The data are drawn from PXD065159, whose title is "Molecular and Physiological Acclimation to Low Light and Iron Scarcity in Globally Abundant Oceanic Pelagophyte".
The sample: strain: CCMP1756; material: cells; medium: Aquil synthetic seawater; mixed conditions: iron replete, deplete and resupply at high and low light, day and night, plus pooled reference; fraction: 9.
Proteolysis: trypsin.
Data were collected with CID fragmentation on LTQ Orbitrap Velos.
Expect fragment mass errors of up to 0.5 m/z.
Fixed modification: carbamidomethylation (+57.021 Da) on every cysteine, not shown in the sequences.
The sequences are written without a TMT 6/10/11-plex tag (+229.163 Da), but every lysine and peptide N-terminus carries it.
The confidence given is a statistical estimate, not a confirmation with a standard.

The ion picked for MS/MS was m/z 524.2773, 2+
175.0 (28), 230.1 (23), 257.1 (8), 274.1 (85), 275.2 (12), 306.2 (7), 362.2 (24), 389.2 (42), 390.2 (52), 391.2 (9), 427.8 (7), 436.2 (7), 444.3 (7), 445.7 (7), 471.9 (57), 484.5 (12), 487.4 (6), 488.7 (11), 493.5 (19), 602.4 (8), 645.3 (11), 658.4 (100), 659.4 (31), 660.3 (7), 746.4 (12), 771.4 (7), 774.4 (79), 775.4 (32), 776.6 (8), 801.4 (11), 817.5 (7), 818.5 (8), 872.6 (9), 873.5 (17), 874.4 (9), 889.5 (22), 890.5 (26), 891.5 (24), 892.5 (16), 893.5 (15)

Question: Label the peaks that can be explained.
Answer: 175.0 [y1] | 274.1 [y2] | 658.4 [y6] | 390.2 [b1] | 645.3 [b4] | 774.4 [b5] | 873.5 [b6] | 257.1 [y2-NH3] | 362.2 [a1] | 746.4 [a5] | 391.2 [b1 M+1] | 659.4 [y6 M+1] | 775.4 [b5 M+1] | 874.4 [b6 M+1]

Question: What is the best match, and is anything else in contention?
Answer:
- CPGTEVR, 0.98

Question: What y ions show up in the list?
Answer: y1, y2 and y6.

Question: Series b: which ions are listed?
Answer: b1, b4, b5 and b6.

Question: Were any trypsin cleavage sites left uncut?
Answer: No site was missed.

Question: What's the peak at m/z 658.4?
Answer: That peak, m/z 658.4, is y6: the last 6 residues (PGTEVR), charge 1+.